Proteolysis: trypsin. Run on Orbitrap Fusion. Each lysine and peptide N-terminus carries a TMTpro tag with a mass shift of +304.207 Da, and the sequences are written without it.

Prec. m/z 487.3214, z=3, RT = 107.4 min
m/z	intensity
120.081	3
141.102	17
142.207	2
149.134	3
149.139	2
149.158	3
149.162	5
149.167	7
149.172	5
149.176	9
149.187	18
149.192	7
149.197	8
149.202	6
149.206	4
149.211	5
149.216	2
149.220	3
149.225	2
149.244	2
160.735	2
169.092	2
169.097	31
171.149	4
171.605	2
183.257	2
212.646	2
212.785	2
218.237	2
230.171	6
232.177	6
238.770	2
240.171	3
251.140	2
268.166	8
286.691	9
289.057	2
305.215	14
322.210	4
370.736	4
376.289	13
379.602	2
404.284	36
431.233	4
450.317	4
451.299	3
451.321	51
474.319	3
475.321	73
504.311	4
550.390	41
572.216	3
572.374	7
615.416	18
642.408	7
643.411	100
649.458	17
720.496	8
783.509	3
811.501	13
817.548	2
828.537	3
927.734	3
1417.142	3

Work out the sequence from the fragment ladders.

Taking the precursor at m/z 487.3214 with its charge of 3+, we get a neutral mass of 1458.942 Da.

Beginning at water plus a proton (19.018), read the y ions from the C-terminus:
y1 451.321: +432.303 = K(+304.21)
y2 550.390: +99.069 = V
y3 649.458: +99.068 = V
y4 720.496: +71.038 = A
y5 817.548: +97.052 = P
The gap from the last y ion to the whole peptide (MH+) is 642.40, which corresponds to a stretch of undetermined residues

b series, N-terminal residue first, counted from a proton (1.007):
b1 404.284: +403.277 = V with the terminal +304.21
b2 475.321: +71.037 = A
b3 572.374: +97.053 = P
b4 643.411: +71.037 = A
b6 811.501: +168.090 = a gap consistent with A + P
Gap between the last b ion and the whole peptide (MH+, less water): 630.44 = a stretch of undetermined residues

Result: VAPAPAVVK, 1458.942 Da (calculated).

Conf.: 0.99
Labelled peaks:
y1 451.321
y2 550.390
y3 649.458
y4 720.496
y5 817.548
b1 404.284
b2 475.321
b3 572.374
b4 643.411
b6 811.501
a1 376.289
a4 615.416
a6 783.509
int AP-CO 141.102
int AP 169.097
int PAV 268.166
intact tag 305.215